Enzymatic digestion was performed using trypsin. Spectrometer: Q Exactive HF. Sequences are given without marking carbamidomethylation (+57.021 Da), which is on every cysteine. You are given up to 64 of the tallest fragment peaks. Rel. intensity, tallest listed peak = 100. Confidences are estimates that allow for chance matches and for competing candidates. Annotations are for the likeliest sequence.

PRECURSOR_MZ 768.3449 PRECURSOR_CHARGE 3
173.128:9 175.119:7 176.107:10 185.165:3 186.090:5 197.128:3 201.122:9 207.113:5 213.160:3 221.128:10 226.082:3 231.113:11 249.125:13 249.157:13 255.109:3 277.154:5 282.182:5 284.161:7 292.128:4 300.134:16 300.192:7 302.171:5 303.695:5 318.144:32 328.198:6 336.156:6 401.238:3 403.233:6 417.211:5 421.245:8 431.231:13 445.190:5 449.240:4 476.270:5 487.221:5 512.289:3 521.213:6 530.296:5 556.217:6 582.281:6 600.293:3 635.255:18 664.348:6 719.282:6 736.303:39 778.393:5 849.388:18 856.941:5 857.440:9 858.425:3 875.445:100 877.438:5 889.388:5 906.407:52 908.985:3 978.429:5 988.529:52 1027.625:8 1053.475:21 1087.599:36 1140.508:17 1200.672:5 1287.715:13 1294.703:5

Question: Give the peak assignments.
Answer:
175.119,y1 +R
521.213,y4 +CGE
635.255,y5 +N
906.407,y8 +GLT
1053.475,y9 +F
1140.508,y10 +S
277.154,b2 +IY
736.303,b6
849.388,b7 +I
978.429,b8 +E
889.388,y8-NH3
445.190,y8-NH3^2+
719.282,b6-NH3
249.157,a2
292.128,internal SFG

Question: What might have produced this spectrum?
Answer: IYQGCNIENASFGLTNCGER - confident
Probably mixed in: FTSIVLPNSTSIEK (2+), giving b2 249.125, b3 336.156, b4 449.240, y4 476.270, y6 664.348, y7 778.393, y8 875.445, y9 988.529, y10 1087.599, y11 1200.672, y12 1287.715